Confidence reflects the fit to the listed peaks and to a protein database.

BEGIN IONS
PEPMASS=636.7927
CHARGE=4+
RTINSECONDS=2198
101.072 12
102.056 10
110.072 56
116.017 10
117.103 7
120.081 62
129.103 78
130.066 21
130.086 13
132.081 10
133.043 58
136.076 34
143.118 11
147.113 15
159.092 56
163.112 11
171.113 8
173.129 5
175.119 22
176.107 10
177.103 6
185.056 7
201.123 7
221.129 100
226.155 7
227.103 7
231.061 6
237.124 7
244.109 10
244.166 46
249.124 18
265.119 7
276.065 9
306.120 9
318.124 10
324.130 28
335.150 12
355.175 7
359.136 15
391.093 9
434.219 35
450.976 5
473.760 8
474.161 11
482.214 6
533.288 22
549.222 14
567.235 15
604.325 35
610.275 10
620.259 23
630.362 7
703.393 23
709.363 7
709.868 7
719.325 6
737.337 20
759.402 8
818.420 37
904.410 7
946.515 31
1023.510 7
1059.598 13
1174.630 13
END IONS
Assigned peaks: y1 (175.119); y2 (335.150); y3 (434.219); y4 (533.288); y5 (604.325); y6 (703.393); y7 (818.420); y8 (946.515); y8 2+ (473.760); y9 (1059.598); y10 (1174.630); y12 2+ (709.363); y15 2+ (904.410); b3 (324.130); b5 (567.235); b7 (737.337); y2-NH3 (318.124); b3-H2O (306.120); b5-H2O (549.222); b6-H2O (620.259); b7-H2O (719.325); a1 (102.056); int. AV-CO (143.118); int. AV (171.113); int. DD (231.061); int. WG (244.109); int. C[Carbamidomethyl]D (276.065); int. DGW (359.136); int. C[Carbamidomethyl]DD (391.093); int. DDGW (474.161); imm. H (110.072); imm. C(cam) (133.043); imm. W (159.092); y12 2+ iso1 (709.868)
Proposed sequence: EGHWGAVC[Carbamidomethyl]DDGWDIKDVAVVC[Carbamidomethyl]R - secure, 99%
Mods: carbamidomethylation on C8 and carbamidomethylation on C21; Error: +3.7 ppm; Bond coverage: 14 of 21; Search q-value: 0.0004; Protein match: CD5 molecule like (CD5L, A0A9L0TP99); Observed mass: 2543.142 Da; Order not fixed by the main ion series: E1-H3, W4-G5, A6-V7, C8-D10, G11-W12

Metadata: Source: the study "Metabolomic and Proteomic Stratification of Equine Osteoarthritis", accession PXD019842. The sample originates from Equus caballus. Conditions of this sample: material: synovial fluid; extract: native (no depletion). Proteins were digested with trypsin. MS instrument: Q Exactive.